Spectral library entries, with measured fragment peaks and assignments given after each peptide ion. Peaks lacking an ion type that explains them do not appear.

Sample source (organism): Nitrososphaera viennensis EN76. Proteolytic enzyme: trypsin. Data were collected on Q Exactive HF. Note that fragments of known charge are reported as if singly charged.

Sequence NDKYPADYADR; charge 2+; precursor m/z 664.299
1098.520   0.07 <y9>
970.424   0.37 <y8>
807.362   1.00 <y7>
790.343   0.01 <y7-NH3>
789.353   0.01 <y7-H2O>
710.308   0.03 <y6>
639.272   0.02 <y5>
633.249   0.01 <int PADYAD>
607.272   0.01 <y10^2+>
524.246   0.16 <y4>
521.234   0.21 <b4>
504.206   0.05 <b4-NH3>
503.224   0.08 <b4-H2O>
493.240   0.03 <a4>
407.191   0.02 <int DKY>
404.184   0.03 <y7^2+>
361.181   0.01 <y3>
358.171   0.08 <b3>
341.145   0.07 <b3-NH3>
340.161   0.04 <b3-H2O>
292.164   0.01 <int KY>
284.124   0.01 <int PAD>
244.129   0.04 <int DK>
230.077   0.05 <b2>
202.082   0.02 <a2>
175.119   0.11 <y1>
158.092   0.01 <y1-NH3>
136.075   0.02 <imm. Y>
Reliability: very strong, 99%

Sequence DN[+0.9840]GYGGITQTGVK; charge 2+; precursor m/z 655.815
1080.566   0.10 <y11>
1023.546   0.18 <y10>
860.483   1.00 <y9>
803.460   0.38 <y8>
746.439   0.11 <y7>
633.356   0.39 <y6>
565.188   0.03 <b6>
532.308   0.09 <y5>
515.281   0.03 <y5-NH3>
451.144   0.03 <b4>
423.150   0.31 <a4>
404.250   0.16 <y4>
336.118   0.04 <int N[+0.9840]GY>
329.182   0.03 <int GGIT>
303.202   0.09 <y3>
288.082   0.19 <b3>
278.113   0.05 <int GYG>
270.071   0.09 <b3-H2O>
260.086   0.06 <a3>
246.181   0.03 <y2>
231.061   0.09 <b2>
230.113   0.04 <int TQ>
221.092   0.05 <int GY>
213.051   0.03 <b2-H2O>
212.103   0.03 <int TQ-H2O>
193.097   0.07 <int GY-CO>
173.056   0.04 <int N[+0.9840]G>
147.113   0.15 <y1>
136.076   0.41 <imm. Y>
130.086   0.06 <y1-NH3>
129.102   0.09 <y1-H2O>
101.071   0.10 <imm. Q>
Reliability: very strong, 98%

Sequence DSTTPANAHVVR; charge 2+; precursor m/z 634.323
1267.637   0.07 <parent>
1065.577   0.02 <y10>
964.531   0.13 <y9>
863.484   1.00 <y8>
846.457   0.03 <y8-NH3>
766.431   0.06 <y7>
695.394   0.08 <y6>
581.351   0.03 <y5>
510.315   0.05 <y4>
491.236   0.01 <int PANAH>
474.260   0.01 <y9-NH3^2+>
473.766   0.01 <y9-H2O^2+>
423.733   0.01 <y8-NH3^2+>
387.150   0.13 <b4-H2O>
383.719   0.01 <y7^2+>
373.255   0.02 <y3>
304.114   0.02 <b3>
286.103   0.14 <b3-H2O>
283.140   0.01 <int PAN>
274.187   0.02 <y2>
203.102   0.01 <int TT>
203.066   0.03 <b2>
185.092   0.07 <int TT-H2O>
175.119   0.04 <y1>
175.108   0.01 <int TT-CO>
175.071   0.03 <a2>
169.097   0.02 <int PA>
141.102   0.01 <int PA-CO>
Reliability: very strong, 99%

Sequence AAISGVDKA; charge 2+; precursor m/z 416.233
760.417   0.02 <y8>
689.381   0.13 <y7>
576.298   0.45 <y6>
558.286   0.04 <y6-H2O>
489.266   0.15 <y5>
472.239   0.02 <y5-NH3>
432.244   0.02 <y4>
359.155   0.06 <int SGVD>
357.210   0.03 <int ISGV>
345.194   0.02 <y7^2+>
343.198   0.02 <b4>
333.176   0.11 <y3>
256.165   0.04 <b3>
244.129   0.16 <int SGV>
226.118   0.08 <int SGV-H2O>
218.150   0.11 <y2>
201.123   0.10 <y2-NH3>
143.081   0.18 <b2>
115.087   0.21 <a2>
101.108   0.04 <imm. K>
86.097   1.00 <imm. L/I>
84.081   0.43 <imm. K-NH3>
72.081   0.05 <imm. V>
Reliability: very strong, 99%